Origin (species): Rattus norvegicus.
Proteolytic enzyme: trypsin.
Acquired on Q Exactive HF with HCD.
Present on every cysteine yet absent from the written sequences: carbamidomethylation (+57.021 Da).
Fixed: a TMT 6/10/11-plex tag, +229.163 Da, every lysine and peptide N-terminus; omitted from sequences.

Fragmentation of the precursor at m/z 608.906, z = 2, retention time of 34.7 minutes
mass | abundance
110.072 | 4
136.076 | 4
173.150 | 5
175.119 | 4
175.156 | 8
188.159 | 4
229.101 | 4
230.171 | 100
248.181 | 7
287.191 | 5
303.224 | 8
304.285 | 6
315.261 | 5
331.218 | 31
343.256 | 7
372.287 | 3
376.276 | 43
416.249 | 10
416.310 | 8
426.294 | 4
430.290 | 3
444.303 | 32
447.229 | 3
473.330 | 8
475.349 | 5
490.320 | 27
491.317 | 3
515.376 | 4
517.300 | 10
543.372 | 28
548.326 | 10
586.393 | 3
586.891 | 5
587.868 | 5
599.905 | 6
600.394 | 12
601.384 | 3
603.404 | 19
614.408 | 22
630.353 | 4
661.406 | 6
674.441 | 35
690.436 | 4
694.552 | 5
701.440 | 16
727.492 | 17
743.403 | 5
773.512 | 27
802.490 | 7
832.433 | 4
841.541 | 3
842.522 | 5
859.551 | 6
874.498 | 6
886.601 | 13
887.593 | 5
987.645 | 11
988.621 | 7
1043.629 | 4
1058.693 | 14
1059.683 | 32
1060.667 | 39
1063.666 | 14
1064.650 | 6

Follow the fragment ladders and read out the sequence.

For precursor m/z 608.906 and charge 2+: neutral mass 1215.797 Da.

The y ladder begins at 19.018 (water plus a proton) and is read from the C-terminus:
y1 376.276: +357.258 = K(+229.16)
y2 490.320: +114.044 = N
y3 603.404: +113.084 = L/I
y4 674.441: +71.037 = A
y5 773.512: +99.071 = V
y6 886.601: +113.089 = L/I
Last y -> MH+ (whole peptide): 330.20 = T with the terminal +229.16

Stepping through the b ions from the N-terminus, beginning from a proton (1.007):
b1 331.218: +330.211 = T with the terminal +229.16
b2 444.303: +113.085 = L/I
b3 543.372: +99.069 = V
b4 614.408: +71.036 = A
b5 727.492: +113.084 = L/I
b6 841.541: +114.049 = N
From: last b ion; to: whole peptide (MH+ - H2O); difference: 357.25 = K(+229.16)

The assignment is TIVAINK, and calculation gives its mass as 1215.796 Da. These steps cannot tell L from I.

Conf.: confident
Fragment assignments: 230.17 is whole tag, 303.22 is a1, 331.22 is b1, 376.28 is y1, 416.31 is a2, 426.29 is b2-H2O, 444.30 is b2, 490.32 is y2, 515.38 is a3, 543.37 is b3, 599.91 is precursor-H2O(2+), 600.39 is precursor-NH3(2+), 603.40 is y3, 614.41 is b4, 674.44 is y4, 727.49 is b5, 773.51 is y5, 841.54 is b6, 886.60 is y6